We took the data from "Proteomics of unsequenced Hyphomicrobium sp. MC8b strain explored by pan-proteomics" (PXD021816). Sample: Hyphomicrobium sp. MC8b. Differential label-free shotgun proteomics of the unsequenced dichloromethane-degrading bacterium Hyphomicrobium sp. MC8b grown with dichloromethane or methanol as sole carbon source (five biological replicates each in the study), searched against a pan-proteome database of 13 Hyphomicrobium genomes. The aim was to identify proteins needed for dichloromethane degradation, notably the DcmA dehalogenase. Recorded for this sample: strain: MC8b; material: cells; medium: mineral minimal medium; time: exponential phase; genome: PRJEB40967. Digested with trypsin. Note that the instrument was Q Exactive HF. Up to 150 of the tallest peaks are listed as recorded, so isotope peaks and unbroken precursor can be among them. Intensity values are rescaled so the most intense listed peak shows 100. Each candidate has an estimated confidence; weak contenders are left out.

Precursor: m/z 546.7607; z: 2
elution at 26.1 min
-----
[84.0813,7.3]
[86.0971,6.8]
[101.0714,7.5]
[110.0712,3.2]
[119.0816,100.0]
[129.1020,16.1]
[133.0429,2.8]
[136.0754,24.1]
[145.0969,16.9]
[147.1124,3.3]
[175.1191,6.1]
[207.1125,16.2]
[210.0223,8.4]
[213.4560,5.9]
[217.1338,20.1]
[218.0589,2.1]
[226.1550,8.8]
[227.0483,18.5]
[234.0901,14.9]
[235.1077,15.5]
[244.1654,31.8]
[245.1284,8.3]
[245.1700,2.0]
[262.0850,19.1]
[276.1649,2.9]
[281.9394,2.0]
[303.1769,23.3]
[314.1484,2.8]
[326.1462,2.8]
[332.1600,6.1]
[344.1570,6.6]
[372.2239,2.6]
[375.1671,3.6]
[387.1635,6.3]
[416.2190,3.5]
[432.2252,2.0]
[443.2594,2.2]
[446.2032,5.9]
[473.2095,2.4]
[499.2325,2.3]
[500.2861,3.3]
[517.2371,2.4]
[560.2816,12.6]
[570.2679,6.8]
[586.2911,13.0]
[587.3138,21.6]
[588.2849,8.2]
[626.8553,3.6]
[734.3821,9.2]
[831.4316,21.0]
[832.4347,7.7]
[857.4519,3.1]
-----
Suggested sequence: TC(cam)PFSGAGAPK (confidence 0.99)
Molecular formula: C47H73N13O15S | Calculated monoisotopic mass: 1091.5070 Da | Precursor error: -0.1 ppm | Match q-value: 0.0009 | Measured neutral mass: 1091.507 Da | Order not fixed by the main ion series: T1-C2, G8-A9
Interpreted peaks:
147.11: y1
244.17: y2
372.22: y4
443.26: y5
500.29: y6
587.31: y7
734.38: y8
831.43: y9
416.22: y9^2
262.09: b2
129.10: y1-18
226.16: y2-18
234.09: a2
314.15: int PFS-18
332.16: int PFS
517.24: int PFSGAG
84.08: immonium K-17
133.04: immonium C(cam)
245.17: y2 M+1
832.43: y9 M+1